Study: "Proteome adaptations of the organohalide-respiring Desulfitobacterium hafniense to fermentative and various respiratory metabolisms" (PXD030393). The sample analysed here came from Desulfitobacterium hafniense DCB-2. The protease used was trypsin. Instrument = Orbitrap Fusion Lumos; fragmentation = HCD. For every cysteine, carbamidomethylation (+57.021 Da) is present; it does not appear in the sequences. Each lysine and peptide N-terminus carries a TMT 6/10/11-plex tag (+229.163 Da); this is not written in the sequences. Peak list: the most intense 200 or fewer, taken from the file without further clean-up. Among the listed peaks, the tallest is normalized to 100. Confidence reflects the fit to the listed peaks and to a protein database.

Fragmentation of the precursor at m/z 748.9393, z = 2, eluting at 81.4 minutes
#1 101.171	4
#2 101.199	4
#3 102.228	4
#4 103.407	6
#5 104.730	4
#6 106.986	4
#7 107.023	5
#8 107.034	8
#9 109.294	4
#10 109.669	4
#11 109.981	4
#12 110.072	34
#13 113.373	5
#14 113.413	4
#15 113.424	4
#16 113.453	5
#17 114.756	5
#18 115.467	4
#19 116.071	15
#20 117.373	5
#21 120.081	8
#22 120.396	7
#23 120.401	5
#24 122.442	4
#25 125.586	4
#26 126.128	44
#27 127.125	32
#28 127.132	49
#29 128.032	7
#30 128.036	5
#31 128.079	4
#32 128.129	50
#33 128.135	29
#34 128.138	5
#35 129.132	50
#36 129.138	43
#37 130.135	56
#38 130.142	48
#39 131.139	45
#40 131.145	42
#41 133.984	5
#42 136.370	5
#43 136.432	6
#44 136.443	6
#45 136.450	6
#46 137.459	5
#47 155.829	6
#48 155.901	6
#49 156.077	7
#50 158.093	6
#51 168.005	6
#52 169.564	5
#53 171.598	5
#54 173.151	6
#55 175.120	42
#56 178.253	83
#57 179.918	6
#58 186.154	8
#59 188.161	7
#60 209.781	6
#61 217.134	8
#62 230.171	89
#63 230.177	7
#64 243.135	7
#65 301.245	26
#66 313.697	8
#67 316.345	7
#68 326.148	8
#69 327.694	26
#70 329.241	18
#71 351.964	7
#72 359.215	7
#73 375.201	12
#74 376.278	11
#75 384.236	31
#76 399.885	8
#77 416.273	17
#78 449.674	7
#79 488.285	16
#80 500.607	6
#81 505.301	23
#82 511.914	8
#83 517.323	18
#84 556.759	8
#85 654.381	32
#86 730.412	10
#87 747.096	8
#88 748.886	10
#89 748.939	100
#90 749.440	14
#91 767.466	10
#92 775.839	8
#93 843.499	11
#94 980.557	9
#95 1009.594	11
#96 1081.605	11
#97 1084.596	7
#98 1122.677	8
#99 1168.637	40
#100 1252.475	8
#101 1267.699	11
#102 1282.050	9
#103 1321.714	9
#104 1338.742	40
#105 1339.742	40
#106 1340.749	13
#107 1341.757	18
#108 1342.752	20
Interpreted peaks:
| m/z | ion |
|---|---|
| 175.120 | y1 +R |
| 375.201 | y3 +AE |
| 488.285 | y4 +I |
| 730.412 | y6 +LE |
| 843.499 | y7 +I |
| 980.557 | y8 +H |
| 1081.605 | y9 +T |
| 1168.637 | y10 +S |
| 329.241 | b1 +V |
| 416.273 | b2 +S |
| 517.323 | b3 +T |
| 654.381 | b4 +H |
| 767.466 | b5 +I |
| 384.236 | b5 2+ |
| 1009.594 | b7 +LE |
| 505.301 | b7 2+ |
| 1122.677 | b8 +I |
| 158.093 | y1-NH3 |
| 301.245 | a1 |
| 748.939 | precursor 2+ |
| 326.148 | int STH |
| 110.072 | immonium H |
| 230.171 | cleaved tag |
| 126.128 | reporter ion |
| 127.125 | reporter ion |
| 127.132 | reporter ion |
| 128.129 | reporter ion |
| 128.135 | reporter ion |
| 128.138 | reporter ion |
| 129.132 | reporter ion |
| 129.138 | reporter ion |
| 130.135 | reporter ion |
| 130.142 | reporter ion |
| 131.139 | reporter ion |
| 131.145 | reporter ion |
| 749.440 | precursor 2+ isotope |
Proposed sequence: VSTHILEIAER, probability 99%
PTMs: only the fixed ones; Chemical formula: C63[13C]4H114N17[15N]O20; Intensity explained: 63%; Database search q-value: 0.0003; Protein match: ABC transporter related (Dhaf_2557, B8FV75); Termini: one end was not made by the enzyme; Order taken from the database: L6-E7, A9-E10